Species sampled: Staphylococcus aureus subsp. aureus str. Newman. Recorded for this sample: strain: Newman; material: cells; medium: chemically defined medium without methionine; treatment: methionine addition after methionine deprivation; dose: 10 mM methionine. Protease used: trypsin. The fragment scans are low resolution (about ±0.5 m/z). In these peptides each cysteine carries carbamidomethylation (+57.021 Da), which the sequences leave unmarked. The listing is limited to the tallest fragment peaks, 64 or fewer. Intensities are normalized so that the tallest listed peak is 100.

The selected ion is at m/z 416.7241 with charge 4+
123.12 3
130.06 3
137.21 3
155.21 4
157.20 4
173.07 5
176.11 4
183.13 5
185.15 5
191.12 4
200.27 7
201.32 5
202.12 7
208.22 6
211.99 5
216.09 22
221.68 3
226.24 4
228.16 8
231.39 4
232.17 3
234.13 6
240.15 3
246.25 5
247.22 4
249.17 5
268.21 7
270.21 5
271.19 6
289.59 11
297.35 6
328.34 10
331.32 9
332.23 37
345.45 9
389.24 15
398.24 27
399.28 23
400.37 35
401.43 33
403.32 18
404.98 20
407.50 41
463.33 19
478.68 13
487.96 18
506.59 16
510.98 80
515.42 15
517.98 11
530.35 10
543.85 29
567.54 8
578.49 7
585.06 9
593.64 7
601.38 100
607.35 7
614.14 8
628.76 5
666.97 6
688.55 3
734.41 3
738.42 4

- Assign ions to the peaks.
  185.15 y1; 332.23 y2; 463.33 y3; 289.59 y4++; 515.42 b9++; 543.85 b10++; 601.38 b11++; 666.97 b12++; 403.32 y7-H2O++; 506.59 b9-H2O++

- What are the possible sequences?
  K(+8)FPIPHISTGDMFR(+10) (very strong, 99%)

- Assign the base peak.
  m/z 601.38 is identified as b11++, representing the first 11 residues (KFPIPHISTGD), charge 2+.

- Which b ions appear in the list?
  b9, b10, b11 and b12.

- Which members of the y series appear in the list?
  y1, y2, y3 and y4.

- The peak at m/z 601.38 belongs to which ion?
  m/z 601.38 = b11++; the first 11 residues (KFPIPHISTGD), charge 2+.